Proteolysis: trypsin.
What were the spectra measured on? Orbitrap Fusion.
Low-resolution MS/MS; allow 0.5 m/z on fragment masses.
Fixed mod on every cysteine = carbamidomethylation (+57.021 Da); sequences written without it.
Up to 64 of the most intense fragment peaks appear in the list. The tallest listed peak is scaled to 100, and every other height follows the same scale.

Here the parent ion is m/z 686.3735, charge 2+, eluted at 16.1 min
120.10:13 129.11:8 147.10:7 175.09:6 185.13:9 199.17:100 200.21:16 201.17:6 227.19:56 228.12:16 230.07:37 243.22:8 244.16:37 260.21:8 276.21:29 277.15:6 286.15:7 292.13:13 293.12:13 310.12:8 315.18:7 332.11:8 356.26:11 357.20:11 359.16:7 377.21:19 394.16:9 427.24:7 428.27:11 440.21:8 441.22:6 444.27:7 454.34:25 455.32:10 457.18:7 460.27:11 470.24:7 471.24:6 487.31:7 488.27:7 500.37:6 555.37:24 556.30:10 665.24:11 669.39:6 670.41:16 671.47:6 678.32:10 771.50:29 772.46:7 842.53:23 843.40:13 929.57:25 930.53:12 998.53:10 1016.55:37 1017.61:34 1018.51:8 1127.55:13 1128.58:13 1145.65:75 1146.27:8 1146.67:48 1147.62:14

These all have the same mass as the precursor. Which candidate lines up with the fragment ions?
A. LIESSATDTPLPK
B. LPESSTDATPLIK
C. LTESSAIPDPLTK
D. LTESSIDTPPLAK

It's A: LIESSATDTPLPK.

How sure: firm
Annotated peaks: 129.11 y1-H2O | 147.10 y1 | 199.17 a2 | 227.19 b2 | 244.16 y2 | 356.26 b3 | 377.21 y7-H2O²⁺ | 454.34 y4 | 455.32 y4 13C | 555.37 y5 | 556.30 y5 13C | 670.41 y6 | 671.47 y6 13C | 771.50 y7 | 772.46 y7 13C | 842.53 y8 | 843.40 y8 13C | 929.57 y9 | 930.53 y9 13C | 1016.55 y10 | 1127.55 y11-H2O | 1145.65 y11